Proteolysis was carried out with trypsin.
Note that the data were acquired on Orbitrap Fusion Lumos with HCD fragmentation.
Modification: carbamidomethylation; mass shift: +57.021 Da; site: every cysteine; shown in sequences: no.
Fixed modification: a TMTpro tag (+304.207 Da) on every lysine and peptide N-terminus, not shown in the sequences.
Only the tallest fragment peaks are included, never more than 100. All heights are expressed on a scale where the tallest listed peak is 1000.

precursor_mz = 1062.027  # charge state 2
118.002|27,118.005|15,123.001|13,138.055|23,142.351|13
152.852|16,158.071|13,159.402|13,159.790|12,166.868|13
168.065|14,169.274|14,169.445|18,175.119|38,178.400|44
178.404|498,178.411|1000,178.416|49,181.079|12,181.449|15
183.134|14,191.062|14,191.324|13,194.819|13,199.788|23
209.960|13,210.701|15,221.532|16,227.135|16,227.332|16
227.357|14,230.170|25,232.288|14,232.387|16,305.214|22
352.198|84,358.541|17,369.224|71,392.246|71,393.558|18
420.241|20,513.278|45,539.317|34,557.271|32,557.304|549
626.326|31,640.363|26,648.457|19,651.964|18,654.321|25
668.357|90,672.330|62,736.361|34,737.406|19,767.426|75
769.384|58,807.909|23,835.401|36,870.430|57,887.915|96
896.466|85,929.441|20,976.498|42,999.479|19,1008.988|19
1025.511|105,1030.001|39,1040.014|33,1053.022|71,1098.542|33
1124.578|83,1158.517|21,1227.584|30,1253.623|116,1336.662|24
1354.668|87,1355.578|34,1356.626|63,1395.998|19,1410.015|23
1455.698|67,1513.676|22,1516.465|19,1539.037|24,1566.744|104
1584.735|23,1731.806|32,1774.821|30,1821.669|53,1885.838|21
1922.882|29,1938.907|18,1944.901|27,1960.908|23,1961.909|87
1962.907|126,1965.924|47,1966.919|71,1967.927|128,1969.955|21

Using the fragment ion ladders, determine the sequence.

The precursor appears at m/z 1062.027 with charge 2+; its neutral mass is 2122.039 Da.

y ladder (C-terminus first), start = water + proton (19.018):
y1 175.119: +156.101 = R
y3 369.224: +194.105 = a mass that would fit P + P
y5 557.304: +188.080 = a gap consistent with G + M, or S + T
y6 672.330: +115.026 = a mass that would fit D
y7 769.384: +97.054 = P
y8 870.430: +101.046 = T
y9 999.479: +129.049 = E
y10 1098.542: +99.063 = V
y11 1227.584: +129.042 = E
y12 1356.626: +129.042 = E
y13 1455.698: +99.072 = V
y14 1584.735: +129.037 = E
y15 1731.806: +147.071 = F
Last y ion to MH+: 391.24 = S with the terminal +304.21

With a proton (1.007) as the starting point, the b ladder from the N-terminus reads:
b1 392.246: +391.239 = S with the terminal +304.21
b2 539.317: +147.071 = F
b3 668.357: +129.040 = E
b4 767.426: +99.069 = V
b5 896.466: +129.040 = E
b6 1025.511: +129.045 = E
b7 1124.578: +99.067 = V
b8 1253.623: +129.045 = E
b9 1354.668: +101.045 = T
b11 1566.744: +212.076 = a gap consistent with D + P

Sequence with mass gaps: SFEVEEVETP<115.026><188.080><194.105>R.

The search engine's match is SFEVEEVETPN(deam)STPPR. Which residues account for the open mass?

The gap of 115.026 is N(deam), calculated 115.027.
The gap of 188.080 is ST, calculated 188.080.
The gap of 194.105 is PP, calculated 194.106.
Total: 2122.039 Da calculated, 2122.039 Da from the precursor.

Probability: 99%
Peak annotations:
175.119  y1
369.224  y3
557.304  y5
672.330  y6
769.384  y7
870.430  y8
999.479  y9
1098.542  y10
1227.584  y11
1356.626  y12
1455.698  y13
1584.735  y14
1731.806  y15
392.246  b1
539.317  b2
668.357  b3
767.426  b4
896.466  b5
1025.511  b6
1124.578  b7
1253.623  b8
1354.668  b9
1566.744  b11
352.198  y3-NH3
654.321  y6-H2O
1336.662  b9-H2O
640.363  a3
1053.022  precursor-H2O++
305.214  tag ion